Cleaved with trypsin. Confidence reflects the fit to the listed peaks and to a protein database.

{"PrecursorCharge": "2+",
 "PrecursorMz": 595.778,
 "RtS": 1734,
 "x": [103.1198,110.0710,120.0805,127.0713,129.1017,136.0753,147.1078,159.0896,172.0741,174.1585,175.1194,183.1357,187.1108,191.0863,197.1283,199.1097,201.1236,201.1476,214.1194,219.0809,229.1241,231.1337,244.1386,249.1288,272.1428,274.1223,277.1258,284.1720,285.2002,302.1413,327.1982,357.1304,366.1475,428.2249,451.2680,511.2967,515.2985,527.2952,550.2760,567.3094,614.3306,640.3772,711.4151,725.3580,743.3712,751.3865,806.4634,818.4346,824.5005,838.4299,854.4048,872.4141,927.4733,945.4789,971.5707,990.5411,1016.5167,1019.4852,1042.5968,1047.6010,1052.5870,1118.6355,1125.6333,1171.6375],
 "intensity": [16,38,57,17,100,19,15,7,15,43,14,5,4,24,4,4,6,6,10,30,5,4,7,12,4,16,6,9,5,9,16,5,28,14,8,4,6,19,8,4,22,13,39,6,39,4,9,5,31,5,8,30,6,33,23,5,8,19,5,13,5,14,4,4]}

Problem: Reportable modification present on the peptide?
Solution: No modification to report.

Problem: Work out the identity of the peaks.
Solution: immonium F 120.0805, immonium Y 136.0753, b2 172.0741, y1 175.1194, y3 451.2680, y4 614.3306, y5-H2O 725.3580, y5 743.3712, y6-H2O 854.4048, y6 872.4141, y7 1019.4852

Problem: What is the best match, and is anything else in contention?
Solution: GNFEEYYIR - firm, 99%
Probably mixed in: M(ox)AFLAIVGSHK, 2+, precursor 595.32. Ions: b2 219.0809, y2 284.1720, b3 366.1475, y4 428.2249, y5 527.2952, y6 640.3772, y7 711.4151, y8 824.5005, y9 971.5707